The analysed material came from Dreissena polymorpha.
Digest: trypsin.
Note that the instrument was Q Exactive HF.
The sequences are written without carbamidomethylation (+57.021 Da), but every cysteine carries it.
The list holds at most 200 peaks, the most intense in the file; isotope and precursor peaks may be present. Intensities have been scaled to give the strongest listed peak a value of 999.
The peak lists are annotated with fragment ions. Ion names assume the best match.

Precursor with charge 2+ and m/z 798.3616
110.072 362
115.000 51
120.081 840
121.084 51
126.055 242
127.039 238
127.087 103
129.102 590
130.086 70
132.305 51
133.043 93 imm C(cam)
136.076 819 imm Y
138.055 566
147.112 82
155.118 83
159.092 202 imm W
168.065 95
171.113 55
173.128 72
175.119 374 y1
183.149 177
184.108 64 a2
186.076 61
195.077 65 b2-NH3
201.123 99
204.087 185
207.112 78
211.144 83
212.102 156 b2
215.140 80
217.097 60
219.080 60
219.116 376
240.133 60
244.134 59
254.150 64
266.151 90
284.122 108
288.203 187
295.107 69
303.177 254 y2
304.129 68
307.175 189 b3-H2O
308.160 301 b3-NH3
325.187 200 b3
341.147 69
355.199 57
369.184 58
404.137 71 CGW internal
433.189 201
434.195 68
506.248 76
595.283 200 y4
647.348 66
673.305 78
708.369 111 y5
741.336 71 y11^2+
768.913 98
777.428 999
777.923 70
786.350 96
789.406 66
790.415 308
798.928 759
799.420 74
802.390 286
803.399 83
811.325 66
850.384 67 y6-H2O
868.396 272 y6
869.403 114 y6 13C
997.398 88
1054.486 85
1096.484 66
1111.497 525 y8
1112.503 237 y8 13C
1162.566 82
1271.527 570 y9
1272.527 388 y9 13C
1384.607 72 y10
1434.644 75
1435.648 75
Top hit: NPLCGWCIYEQR (0.99)
Modifications: only the fixed ones
Monoisotopic mass: 1594.7021 Da
Precursor mass error: +4.1 ppm
Bonds covered: 9 of 11
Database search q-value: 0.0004
Taxon: Dreissena polymorpha
Order not shown by the fragments: G5-W6, Y9-E10